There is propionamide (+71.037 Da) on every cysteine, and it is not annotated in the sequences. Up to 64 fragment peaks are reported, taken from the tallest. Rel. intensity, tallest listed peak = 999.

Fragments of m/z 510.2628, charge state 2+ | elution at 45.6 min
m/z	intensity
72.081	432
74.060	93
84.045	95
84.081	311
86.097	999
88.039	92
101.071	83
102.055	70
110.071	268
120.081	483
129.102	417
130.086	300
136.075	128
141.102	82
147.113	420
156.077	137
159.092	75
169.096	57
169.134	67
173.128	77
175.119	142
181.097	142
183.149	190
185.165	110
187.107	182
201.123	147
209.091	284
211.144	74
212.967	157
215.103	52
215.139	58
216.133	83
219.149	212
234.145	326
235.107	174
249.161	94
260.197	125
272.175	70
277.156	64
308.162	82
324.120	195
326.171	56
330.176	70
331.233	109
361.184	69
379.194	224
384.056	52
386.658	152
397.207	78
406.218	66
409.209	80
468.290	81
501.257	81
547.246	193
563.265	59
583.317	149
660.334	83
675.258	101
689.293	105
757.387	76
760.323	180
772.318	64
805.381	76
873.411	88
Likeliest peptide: (pyro)-QPDLDHALK, 99%
Molecular formula: C45H70N12O15; Monoisotopic mass: 1018.5084 Da; Cleavages seen: 7 of 8; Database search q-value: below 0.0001; Protein: Ribosome-releasing factor 2, mitochondrial (GFM2, A6QNM2); Position in protein: 502-510; Protein's organism: Bos taurus; Residues the ladder does not order: Q1-P2
Ion assignments: imm(L/I) (86.097); y1 (147.113); y1-H2O (129.102); imm(K-NH3) (84.081); y1-NH3 (130.086); b2 (209.091); imm(H) (110.071); b3 (324.120); b7 (760.323); y5 (583.317); a2 (181.097); y2 (260.197); y3 (331.233); b6 (689.293); a1 (84.045); imm(D) (88.039); b8 (873.411); imm(Q) (101.071); p-H2O++ (501.257); y4 (468.290); y7-H2O++ (397.207); y7++ (406.218); internal-PDL (326.171)

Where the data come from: The sample originates from Bos taurus. Conditions of this sample: strain: German Holstein; material: kidney cortex and medulla; medium: total mixed ration, 15% crude protein. enzyme=trypsin. The instrument used was Q Exactive HF.